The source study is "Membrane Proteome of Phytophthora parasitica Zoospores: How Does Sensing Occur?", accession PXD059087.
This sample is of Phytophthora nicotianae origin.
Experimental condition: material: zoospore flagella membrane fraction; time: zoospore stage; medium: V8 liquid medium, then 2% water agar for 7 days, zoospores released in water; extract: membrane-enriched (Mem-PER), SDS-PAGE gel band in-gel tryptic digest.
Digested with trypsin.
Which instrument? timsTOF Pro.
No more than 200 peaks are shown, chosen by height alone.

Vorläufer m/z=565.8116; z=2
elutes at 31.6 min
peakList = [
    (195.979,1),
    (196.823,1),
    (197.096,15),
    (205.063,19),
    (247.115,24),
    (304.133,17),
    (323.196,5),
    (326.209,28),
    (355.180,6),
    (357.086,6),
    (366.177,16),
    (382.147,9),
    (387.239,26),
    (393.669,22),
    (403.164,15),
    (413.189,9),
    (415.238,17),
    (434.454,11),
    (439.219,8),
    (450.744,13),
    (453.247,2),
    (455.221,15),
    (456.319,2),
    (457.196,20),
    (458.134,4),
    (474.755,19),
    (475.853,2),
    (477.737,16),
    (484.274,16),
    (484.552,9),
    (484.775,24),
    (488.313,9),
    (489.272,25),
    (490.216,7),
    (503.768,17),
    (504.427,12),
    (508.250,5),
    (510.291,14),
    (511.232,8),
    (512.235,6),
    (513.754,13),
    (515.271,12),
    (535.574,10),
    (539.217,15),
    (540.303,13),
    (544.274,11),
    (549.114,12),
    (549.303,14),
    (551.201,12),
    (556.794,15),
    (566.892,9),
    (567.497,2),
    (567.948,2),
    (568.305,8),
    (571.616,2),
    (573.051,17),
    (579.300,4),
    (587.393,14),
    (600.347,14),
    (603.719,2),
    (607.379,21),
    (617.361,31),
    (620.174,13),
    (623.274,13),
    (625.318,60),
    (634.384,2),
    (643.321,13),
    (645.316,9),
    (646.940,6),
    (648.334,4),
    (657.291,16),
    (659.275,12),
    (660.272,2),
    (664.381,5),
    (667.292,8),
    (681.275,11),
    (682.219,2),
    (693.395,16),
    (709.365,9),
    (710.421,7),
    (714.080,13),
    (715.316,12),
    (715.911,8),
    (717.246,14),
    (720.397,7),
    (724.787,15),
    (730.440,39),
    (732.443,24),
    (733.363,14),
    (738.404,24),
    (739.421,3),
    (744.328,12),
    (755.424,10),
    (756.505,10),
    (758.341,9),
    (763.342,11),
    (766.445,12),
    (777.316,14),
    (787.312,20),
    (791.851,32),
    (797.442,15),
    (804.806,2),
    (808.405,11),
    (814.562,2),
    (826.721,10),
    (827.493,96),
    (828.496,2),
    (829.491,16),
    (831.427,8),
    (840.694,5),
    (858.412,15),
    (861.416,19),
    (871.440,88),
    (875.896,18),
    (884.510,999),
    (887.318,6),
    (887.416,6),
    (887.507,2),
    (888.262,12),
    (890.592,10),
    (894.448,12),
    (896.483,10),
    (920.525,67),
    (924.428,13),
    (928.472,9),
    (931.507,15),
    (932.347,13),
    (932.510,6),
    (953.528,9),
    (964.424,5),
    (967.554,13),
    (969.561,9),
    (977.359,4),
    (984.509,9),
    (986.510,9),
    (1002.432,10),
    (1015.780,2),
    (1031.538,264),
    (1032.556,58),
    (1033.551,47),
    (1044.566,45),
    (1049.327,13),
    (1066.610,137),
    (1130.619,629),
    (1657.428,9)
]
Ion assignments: 884.510 -> y8, 1130.619 -> prec, 1031.538 -> y9, 827.493 -> y7, 871.440 -> b8, 625.318 -> b6-H2O, 730.440 -> y6, 617.361 -> y5, 247.115 -> b2, 304.133 -> b3, 556.794 -> prec-H2O^2, 643.321 -> b6, 967.554 -> y9-CH4SO, 488.313 -> y4, 758.341 -> b7, 984.509 -> b9, 568.305 -> int(PLEDI), 828.496 -> y7 13C
Proposed sequence: VM[+15.9949]GPLEDILK (0.99)
Mods: oxidation on M2
Chemical formula: C50H87N11O16S
Matched intensity: 58%
Backbone bonds with an ion: 9 of 9
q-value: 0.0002
Observed mass: 1129.609 Da
Stretches of unproven order: none